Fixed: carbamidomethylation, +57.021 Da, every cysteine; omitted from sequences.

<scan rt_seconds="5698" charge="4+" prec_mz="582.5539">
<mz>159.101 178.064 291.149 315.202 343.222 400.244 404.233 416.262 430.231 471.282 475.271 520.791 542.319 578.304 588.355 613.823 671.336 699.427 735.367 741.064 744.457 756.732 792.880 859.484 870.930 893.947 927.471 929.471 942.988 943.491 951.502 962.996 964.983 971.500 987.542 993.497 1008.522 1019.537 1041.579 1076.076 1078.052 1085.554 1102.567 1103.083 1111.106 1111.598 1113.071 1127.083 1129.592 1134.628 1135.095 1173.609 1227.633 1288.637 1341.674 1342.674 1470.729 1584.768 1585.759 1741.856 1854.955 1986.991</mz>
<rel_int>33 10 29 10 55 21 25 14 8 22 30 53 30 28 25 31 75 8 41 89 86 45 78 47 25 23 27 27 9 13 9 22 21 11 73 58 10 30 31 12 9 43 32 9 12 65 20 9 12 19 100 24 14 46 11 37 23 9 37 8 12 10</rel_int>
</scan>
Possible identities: {"CIIALRDQDADNLDRAAGAIR": "99%"}
PTMs: only the fixed ones
Elemental formula: C95H163N33O33S
Precursor mass error: +2.3 ppm
Explained intensity: 73%
Backbone bonds with an ion: 16 of 20
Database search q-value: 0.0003
Precursor neutral mass: 2326.186 Da
Peak labels: z1+ at 159.101, c1+ at 178.064, c2+ at 291.149, z3+ at 343.222, z4+ at 400.244, c3+ at 404.233, y4+ at 416.262, z5+ at 471.282, c4+ at 475.271, z10++ at 520.791, z6+ at 542.319, z11++ at 578.304, c5+ at 588.355, z12++ at 613.823, z13++ at 671.336, z7+H+ at 699.427, z14++ at 735.367, c6+ at 744.457, z15++ at 792.880, c7+ at 859.484, z16++ at 870.930, c15++ at 893.947, z17++ at 927.471, c16++ at 929.471, z18++ at 962.996, c17++ at 964.983, c8+ at 987.542, c18++ at 993.497, z19++ at 1019.537, z10+H+ at 1041.579, z20++ at 1076.076, c20++ at 1085.554, c9+ at 1102.567, c10+ at 1173.609, c11+ at 1288.637, z13+ at 1341.674, z13+H+ at 1342.674, z14+H+ at 1470.729, z15+H+ at 1585.759, z16+H+ at 1741.856, z17+H+ at 1854.955

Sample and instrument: The sample originates from Mus musculus. Cross-linking mass spectrometry with the MS-cleavable cross-linker DSSO was used to map protein-protein interactions and complex architecture in synaptosome and microsome fractions from mouse hippocampus and cerebellum. Each preparation was fractionated by strong cation exchange and the later, higher-charged fractions were analysed by LC-MS. Sample conditions: run type: fraction series; strain: C57BL/6; material: cerebellum; extract: synaptosome fraction; treatment: DSSO cross-linking; fraction: SCX fraction 18. For digestion, trypsin was used. Mass spectrometer: LTQ Orbitrap Elite. Fragmentation method: ETD.